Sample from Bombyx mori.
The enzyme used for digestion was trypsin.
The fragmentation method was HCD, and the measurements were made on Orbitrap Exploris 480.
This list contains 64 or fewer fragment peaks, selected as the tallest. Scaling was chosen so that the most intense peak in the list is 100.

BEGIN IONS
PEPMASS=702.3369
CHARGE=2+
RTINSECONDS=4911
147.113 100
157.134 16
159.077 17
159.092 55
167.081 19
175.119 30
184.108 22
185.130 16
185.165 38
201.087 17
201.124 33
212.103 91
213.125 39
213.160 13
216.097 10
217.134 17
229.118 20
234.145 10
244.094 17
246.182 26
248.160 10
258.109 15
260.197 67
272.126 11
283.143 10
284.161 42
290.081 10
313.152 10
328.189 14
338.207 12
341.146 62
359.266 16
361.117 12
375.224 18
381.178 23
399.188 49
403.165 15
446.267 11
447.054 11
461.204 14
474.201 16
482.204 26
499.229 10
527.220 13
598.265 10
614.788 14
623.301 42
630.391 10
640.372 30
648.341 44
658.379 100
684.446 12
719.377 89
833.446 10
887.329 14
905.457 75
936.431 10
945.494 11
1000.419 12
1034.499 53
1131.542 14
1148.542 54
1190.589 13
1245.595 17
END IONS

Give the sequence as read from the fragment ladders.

With m/z 702.3369 and charge 2+, the precursor has a neutral mass of 1402.659 Da.

y-ion series, C-terminus onward, starting at 19.018 (water plus a proton):
y1 147.113: +128.095 = K
y2 246.182: +99.069 = V
y3 359.266: +113.084 = L/I
y5 648.341: +289.075 = perhaps C(+57.02) + E (order unknown)
y6 719.377: +71.036 = A
y7 905.457: +186.080 = W
y8 1034.499: +129.042 = E
y9 1148.542: +114.043 = N
y10 1245.595: +97.053 = P
Last y ion to MH+: 158.07 = perhaps A + S, or G + T (order unknown)

These steps get as far as [158.07 Da]PNEWA[289.075 Da]LVK, leaving the gaps open. I and L are not distinguished.

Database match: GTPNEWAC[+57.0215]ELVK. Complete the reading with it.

158.07 = GT (calculated 158.069)
289.075 = C[+57.0215]E (calculated 289.073)
Its calculated mass is 1402.655 Da, and the precursor gives 1402.659.

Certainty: 0.99
Identified fragments: 147.113 is y1, 159.077 is b2, 159.092 is imm W, 246.182 is y2, 313.152 is internal TPN, 341.146 is internal PNE, 359.266 is y3, 361.117 is internal AC[+57.0215]E, 403.165 is internal C[+57.0215]EL, 474.201 is internal AC[+57.0215]EL, 598.265 is internal PNEWA, 614.788 is y10-NH3 2+, 623.301 is y10 2+, 648.341 is y5, 719.377 is y6, 905.457 is y7, 1034.499 is y8, 1148.542 is y9, 1245.595 is y10